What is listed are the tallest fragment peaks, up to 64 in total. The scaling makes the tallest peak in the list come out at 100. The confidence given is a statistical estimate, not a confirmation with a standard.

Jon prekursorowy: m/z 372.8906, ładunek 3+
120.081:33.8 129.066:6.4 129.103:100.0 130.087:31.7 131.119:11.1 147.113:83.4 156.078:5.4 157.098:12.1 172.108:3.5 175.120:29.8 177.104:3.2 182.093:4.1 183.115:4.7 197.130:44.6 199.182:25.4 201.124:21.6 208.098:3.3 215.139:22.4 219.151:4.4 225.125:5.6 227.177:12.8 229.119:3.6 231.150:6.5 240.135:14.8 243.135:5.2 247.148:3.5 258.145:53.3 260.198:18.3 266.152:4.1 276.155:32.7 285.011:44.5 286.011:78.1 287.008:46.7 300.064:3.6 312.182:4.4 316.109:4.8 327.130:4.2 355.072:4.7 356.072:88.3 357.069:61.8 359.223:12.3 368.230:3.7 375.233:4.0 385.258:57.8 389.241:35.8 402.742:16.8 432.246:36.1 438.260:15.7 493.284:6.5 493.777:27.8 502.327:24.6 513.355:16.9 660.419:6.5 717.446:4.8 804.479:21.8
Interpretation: LQASGFKPLR (99%)
Modifications: none; Calculated mass: 1115.6451 Da; Error: +4.3 ppm; Matched intensity: 21%; Bonds covered: 7 of 9; Order not shown by the fragments: L1-Q2, P8-L9
Matched peaks:
| m/z | ion |
|---|---|
| 385.26 | y3 |
| 120.08 | imm. F |
| 175.12 | y1 |
| 493.78 | y9-NH3++ |
| 804.48 | y7 |
| 513.36 | y4 |
| 402.74 | y7++ |
| 438.26 | y8++ |
| 359.22 | y6++ |
| 493.28 | y9-H2O++ |
| 660.42 | y5 |
| 225.13 | b2-NH3 |
| 717.45 | y6 |
| 368.23 | y3-NH3 |

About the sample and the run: Species: Arabidopsis thaliana. Experimental condition: strain: Col-0; genotype: wild type; material: seedlings (cotyledons); treatment: none (no lincomycin); time: 6 days after sowing; extract: soluble protein fraction. Digestion protease: trypsin. Measured on Q Exactive.